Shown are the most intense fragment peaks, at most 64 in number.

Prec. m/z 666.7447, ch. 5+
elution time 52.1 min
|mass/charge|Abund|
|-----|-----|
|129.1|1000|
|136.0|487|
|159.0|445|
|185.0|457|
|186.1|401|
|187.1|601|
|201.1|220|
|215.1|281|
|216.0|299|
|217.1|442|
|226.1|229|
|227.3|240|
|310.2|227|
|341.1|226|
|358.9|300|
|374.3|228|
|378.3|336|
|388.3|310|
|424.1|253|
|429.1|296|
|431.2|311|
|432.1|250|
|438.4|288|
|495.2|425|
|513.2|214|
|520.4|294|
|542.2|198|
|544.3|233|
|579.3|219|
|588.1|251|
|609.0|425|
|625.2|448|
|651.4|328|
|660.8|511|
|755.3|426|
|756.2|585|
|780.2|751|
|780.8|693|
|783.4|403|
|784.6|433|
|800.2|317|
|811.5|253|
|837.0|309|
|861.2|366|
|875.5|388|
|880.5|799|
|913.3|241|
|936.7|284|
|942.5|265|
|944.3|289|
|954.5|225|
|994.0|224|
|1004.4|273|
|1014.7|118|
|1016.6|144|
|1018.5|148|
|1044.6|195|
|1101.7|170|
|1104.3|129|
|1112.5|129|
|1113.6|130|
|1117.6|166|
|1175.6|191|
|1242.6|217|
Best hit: GKPPDVSTEAFLTNLSIPSKQEESVENKER
Reliability: 0.99
Modifications: none
Calculated monoisotopic mass: 3328.6787 Da
Error: +2.5 ppm
Bonds covered: 10 of 29
Taxon: Mus musculus
Residues whose order the peaks leave open: G1-P3, P4-D5, V6-S7, T8-A10, F11-L12, I17-E23, S24-R30
Peaks accounted for: 341.1 (b7 2+), 431.2 (y7 2+), 495.2 (b5), 625.2 (y16 3+), 780.8 (b22 3+ or y13 2+), 783.4 (y20 3+), 837.0 (y14 2+), 861.2 (y7), 880.5 (y15 2+), 936.7 (y16 2+), 954.5 (a10), 994.0 (y17 2+), 1016.6 (y27 3+), 1044.6 (y18 2+), 1112.5 (b11-NH3), 1242.6 (b12)

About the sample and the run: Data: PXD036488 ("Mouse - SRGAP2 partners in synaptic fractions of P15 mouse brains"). Sampled organism(s): Mus musculus. The sample: strain: Swiss; material: brain synaptic membrane fraction; time: postnatal day 15; extract: co-immunoprecipitation, on-bead tryptic digest. Protein cleavage by trypsin. Instrument used: Orbitrap Fusion. Fragmentation used: HCD. Low-resolution MS/MS; allow 0.5 m/z on fragment masses.